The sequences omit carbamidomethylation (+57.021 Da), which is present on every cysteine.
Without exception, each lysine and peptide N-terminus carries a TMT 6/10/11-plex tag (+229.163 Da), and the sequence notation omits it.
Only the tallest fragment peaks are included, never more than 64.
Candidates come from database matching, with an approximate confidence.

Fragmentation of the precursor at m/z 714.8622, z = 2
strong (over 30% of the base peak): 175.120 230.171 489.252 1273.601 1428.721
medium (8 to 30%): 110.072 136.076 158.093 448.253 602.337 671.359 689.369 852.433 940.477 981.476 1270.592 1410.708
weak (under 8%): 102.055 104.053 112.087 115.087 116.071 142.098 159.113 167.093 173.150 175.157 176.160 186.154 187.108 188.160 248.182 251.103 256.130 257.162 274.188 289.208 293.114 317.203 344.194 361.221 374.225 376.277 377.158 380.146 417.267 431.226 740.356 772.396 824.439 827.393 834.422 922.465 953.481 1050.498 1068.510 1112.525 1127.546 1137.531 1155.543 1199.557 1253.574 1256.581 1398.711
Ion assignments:
- 175.120: y1
- 274.188: y2
- 361.221: y3
- 448.253: y4
- 740.356: y6
- 827.393: y7
- 940.477: y8
- 1112.525: y10
- 317.203: b1
- 374.225: b2
- 489.252: b3
- 602.337: b4
- 689.369: b5
- 852.433: b6
- 981.476: b7
- 1068.510: b8
- 1155.543: b9
- 158.093: y1-NH3
- 257.162: y2-NH3
- 344.194: y3-NH3
- 431.226: y4-NH3
- 922.465: y8-H2O
- 671.359: b5-H2O
- 834.422: b6-H2O
- 1050.498: b8-H2O
- 1137.531: b9-H2O
- 289.208: a1
- 824.439: a6
- 953.481: a7
- 1127.546: a9
- 1428.721: prec
- 159.113: int(SV-CO)
- 187.108: int(SV)
- 251.103: int(SY)
- 293.114: int(YE)
- 380.146: int(SYE)
- 102.055: imm(E)
- 112.087: imm(R-NH3)
- 136.076: imm(Y)
- 230.171: tag ion
Possible sequences:
1. SGDLSYESSVR (prob. 99%)
Mods: only the fixed ones | Theoretical neutral mass: 1427.7095 Da | Share of listed intensity explained: 76% | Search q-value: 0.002 | From protein: Extracellular matrix organizing protein FRAS1 (FRAS1, Q86XX4) | Species: Homo sapiens | Order taken from the database: none

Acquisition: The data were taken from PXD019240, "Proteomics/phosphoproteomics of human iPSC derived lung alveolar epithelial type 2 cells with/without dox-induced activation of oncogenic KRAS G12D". Sample: Homo sapiens. Peptides were generated by digestion with trypsin. Spectrometer: Q Exactive HF-X. The peak lists were processed by MaxQuant, which moves fragments of known charge to their 1+ m/z.